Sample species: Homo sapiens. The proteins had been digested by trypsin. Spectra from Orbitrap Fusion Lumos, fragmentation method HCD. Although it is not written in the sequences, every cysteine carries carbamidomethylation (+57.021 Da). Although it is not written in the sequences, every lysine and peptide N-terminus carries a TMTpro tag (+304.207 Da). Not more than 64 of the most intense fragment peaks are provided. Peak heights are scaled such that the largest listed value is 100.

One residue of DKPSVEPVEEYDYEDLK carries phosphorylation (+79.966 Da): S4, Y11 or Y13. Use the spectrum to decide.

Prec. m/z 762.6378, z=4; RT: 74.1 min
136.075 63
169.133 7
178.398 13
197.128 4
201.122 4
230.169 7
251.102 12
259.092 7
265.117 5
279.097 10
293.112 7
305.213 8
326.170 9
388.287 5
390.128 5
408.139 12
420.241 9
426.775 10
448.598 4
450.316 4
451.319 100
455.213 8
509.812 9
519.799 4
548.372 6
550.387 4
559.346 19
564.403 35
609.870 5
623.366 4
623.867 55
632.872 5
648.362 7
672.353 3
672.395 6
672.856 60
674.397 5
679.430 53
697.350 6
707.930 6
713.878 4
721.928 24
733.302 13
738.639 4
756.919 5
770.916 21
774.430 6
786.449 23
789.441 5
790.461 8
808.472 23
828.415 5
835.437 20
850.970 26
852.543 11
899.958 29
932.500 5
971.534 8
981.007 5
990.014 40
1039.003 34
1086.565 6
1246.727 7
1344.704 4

The peptide is DKPS[Phospho]VEPVEEYDYEDLK, with the modification on S4. Judged by b6++ at 672.856, b8++ at 770.916 and b10++ at 899.958, the fit is to S4 and not to Y11. For b6++ at 672.856, b10++ at 899.958 and b12++ at 1039.003, S4 gives a match and placement on Y13 gives none.

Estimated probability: 99%
Ions assigned: imm(Y) = 136.075 | int PV-CO = 169.133 | int PV = 197.128 | int YD-CO = 251.102 | int EE = 259.092 | int EY-CO = 265.117 | int YD = 279.097 | int EY = 293.112 | tag ion = 305.213 | int VEP = 326.170 | int EYD-H2O = 390.128 | int EYD = 408.139 | b1 = 420.241 | b2++ = 426.775 | y1 = 451.319 | int EPVE = 455.213 | b4-H3PO4++ = 509.812 | b5-H3PO4++ = 559.346 | y2 = 564.403 | b6-H3PO4++ = 623.867 | b7-H3PO4++ = 672.395 | b6++ = 672.856 | y3 = 679.430 | b8-H3PO4++ = 721.928 | int PVEEYD = 733.302 | b8++ = 770.916 | b9-H3PO4++ = 786.449 | y4-H2O = 790.461 | y4 = 808.472 | b9++ = 835.437 | b10-H3PO4++ = 850.970 | b2 = 852.543 | b10++ = 899.958 | b11-H3PO4++ = 932.500 | y5 = 971.534 | b12-H3PO4++ = 990.014 | b12++ = 1039.003 | y6 = 1086.565 | b6-H3PO4 = 1246.727 | b6 = 1344.704